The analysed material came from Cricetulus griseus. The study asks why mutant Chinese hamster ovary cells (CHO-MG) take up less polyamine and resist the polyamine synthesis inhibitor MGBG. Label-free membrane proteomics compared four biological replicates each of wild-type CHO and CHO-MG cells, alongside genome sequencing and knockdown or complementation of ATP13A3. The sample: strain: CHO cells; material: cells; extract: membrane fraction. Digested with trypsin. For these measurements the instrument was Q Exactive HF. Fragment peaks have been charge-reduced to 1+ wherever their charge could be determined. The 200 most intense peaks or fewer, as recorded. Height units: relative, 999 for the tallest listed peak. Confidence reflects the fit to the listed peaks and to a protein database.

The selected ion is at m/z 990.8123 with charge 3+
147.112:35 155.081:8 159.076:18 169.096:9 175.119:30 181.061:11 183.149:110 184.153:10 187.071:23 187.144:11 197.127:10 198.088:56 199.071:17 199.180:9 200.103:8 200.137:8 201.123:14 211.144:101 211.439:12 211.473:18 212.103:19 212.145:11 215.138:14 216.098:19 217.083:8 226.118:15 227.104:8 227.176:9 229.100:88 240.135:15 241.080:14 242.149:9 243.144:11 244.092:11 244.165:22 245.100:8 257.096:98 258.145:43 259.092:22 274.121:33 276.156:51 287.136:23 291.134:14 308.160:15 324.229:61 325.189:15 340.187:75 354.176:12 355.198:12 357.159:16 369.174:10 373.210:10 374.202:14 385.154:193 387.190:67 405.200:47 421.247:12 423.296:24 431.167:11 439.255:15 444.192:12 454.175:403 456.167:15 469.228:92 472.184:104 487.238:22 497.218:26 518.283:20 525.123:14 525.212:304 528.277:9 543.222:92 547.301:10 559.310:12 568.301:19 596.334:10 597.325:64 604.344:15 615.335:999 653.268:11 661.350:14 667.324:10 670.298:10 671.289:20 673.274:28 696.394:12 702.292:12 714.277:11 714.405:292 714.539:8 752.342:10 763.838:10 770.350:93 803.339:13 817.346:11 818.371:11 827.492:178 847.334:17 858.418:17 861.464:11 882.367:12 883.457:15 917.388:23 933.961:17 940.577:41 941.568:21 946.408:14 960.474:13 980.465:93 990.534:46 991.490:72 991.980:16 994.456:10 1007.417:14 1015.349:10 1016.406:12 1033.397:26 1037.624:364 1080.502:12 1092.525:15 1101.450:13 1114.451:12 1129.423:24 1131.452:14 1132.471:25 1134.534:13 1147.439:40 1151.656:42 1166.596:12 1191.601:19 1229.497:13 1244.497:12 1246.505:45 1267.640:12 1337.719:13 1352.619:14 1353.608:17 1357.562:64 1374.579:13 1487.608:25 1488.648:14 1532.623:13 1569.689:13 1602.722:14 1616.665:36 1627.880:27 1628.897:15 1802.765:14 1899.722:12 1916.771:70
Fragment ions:
  147.112 y1
  276.156 y2
  405.200 y3
  518.283 y4
  615.335 y5
  714.405 y6
  827.492 y7
  940.577 y8
  1037.624 y9
  1151.656 y10
  1337.719 y12
  1092.525 y19^2
  274.121 b2
  817.346 b14^2
  258.145 y2-H2O
  387.190 y3-H2O
  597.325 y5-H2O
  696.394 y6-H2O
  385.154 b3-NH3
  472.184 b4-NH3
  543.222 b5-NH3
  670.298 b6-H2O
  671.289 b6-NH3
  770.350 b7-NH3
  1101.450 b10-NH3
  1487.608 b13-NH3
  1616.665 b14-NH3
  1802.765 b16-NH3
  1916.771 b17-NH3
  1007.417 b18-NH3^2
  159.076 internal SA
  183.149 internal PL-CO
  187.071 internal EG
  197.127 internal VP
  198.088 internal QS-H2O
  199.071 internal DT-H2O
  199.180 internal LL-CO
  200.103 internal AQ
  211.144 internal PL
  212.103 internal NP
  216.098 internal QS
  217.083 internal DT
  227.176 internal LL
  241.080 internal EE-H2O
  242.149 internal LQ
  244.092 internal EN
  259.092 internal EE
  287.136 internal QSA
  324.229 internal PLL
  325.189 internal NPL
  340.187 internal PLE
  423.296 internal PLLV
  439.255 internal VPLE
  469.228 internal PLEE
  184.153 internal PL-CO iso1
Possible peptides:
1. C[Carbamidomethyl]LQSAQVDDTKEEEGENPLLVPLEEK, secure, 99%
Mods: carbamidomethylation on C1
Formula: C125H204N32O49S
Monoisotopic mass: 2969.4176 Da
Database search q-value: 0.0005
From protein: pre-rRNA processing protein FTSJ3 (Ftsj3, G3HCU9)
Location: 485-510
Taxon: Cricetulus griseus
Neutral mass: 2969.415 Da
Order not shown by the fragments: C1-L2, Q3-V7, D8-E14, G15-E16